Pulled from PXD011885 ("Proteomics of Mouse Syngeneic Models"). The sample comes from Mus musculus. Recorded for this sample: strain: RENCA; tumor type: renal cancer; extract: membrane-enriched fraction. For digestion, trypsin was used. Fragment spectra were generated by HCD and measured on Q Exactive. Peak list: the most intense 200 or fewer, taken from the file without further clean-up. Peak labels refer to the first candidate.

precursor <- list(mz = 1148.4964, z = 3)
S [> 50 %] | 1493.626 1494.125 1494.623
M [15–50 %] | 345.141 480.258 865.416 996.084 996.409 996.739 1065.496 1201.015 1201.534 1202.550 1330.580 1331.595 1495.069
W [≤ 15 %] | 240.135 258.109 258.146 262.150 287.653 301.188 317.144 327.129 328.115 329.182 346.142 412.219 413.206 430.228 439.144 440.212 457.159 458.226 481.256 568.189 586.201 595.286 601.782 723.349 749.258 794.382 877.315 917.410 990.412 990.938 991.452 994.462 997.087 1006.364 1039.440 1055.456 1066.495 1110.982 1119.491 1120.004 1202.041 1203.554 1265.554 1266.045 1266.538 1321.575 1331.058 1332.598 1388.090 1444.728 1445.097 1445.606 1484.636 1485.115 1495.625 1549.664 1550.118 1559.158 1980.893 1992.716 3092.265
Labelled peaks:
- 262.150: y2 +SR
- 480.258: y4 +FA
- 595.286: y5 +D
- 723.349: y6 +Q
- 794.382: y7 +A
- 865.416: y8 +A
- 994.462: y9 +E
- 1065.496: y10 +A
- 1202.550: y11 +H
- 601.782: y11²⁺
- 1331.595: y12 +E
- 917.410: y16²⁺
- 1980.893: y17 +F
- 990.938: y17²⁺
- 1055.456: y18²⁺ +E
- 1119.491: y19²⁺ +Q
- 1201.015: y20²⁺ +Y
- 1265.554: y21²⁺ +E
- 1445.097: y24²⁺ +DDE
- 1493.626: y25²⁺ +P
- 258.146: b3 +LSG
- 329.182: b4 +A
- 458.226: b5 +E
- 1110.982: y19-NH3²⁺
- 1321.575: y22-NH3²⁺
- 1484.636: y25-H2O²⁺
- 1485.115: y25-NH3²⁺
- 240.135: b3-H2O
- 440.212: b5-H2O
- 301.188: a4
- 430.228: a5
- 258.109: int(QE)
- 328.115: int(PDD)
- 345.141: int(SGAE)
- 457.159: int(EPDD)
- 586.201: int(PDDEE)
- 346.142: int(SGAE) iso1
- 1066.495: y10 iso1
- 1203.554: y11 iso1
- 1266.045: y21²⁺ iso1
- 1266.538: y21²⁺ iso2
- 1332.598: y12 iso1
- 1445.606: y24²⁺ iso1
- 1494.125: y25²⁺ iso1
- 1494.623: y25²⁺ iso2
Call: LSGAEPDDEEYQEFEEMLEHAEAAQDFASR
Posterior probability: 99%
Other candidates: none
Mods: none
Precursor error: +7.4 ppm
Share of listed intensity explained: 70%
Bond coverage: 20 of 29
Protein: Vacuole membrane protein 1 (Vmp1, Q99KU0)
Precursor neutral mass: 3442.467 Da